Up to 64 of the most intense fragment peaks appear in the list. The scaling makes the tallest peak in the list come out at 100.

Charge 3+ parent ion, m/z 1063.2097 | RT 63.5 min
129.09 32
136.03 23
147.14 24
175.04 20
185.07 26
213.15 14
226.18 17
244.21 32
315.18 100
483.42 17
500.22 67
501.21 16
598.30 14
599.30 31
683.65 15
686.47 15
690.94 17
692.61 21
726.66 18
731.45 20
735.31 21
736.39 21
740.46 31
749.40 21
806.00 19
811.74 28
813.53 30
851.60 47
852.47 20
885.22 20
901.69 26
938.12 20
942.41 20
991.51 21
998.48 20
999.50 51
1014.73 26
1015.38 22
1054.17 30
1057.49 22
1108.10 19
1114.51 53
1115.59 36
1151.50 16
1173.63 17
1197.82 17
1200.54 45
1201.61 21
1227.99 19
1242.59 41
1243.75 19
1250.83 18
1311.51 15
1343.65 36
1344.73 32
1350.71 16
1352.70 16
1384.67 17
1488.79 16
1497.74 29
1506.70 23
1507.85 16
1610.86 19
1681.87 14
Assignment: no confident match
Measured neutral mass: 3186.607 Da

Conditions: The proteins were cleaved with trypsin. Instrument and fragmentation method: Orbitrap Fusion, HCD. Fragment masses are of low resolution, good to about 0.5 m/z.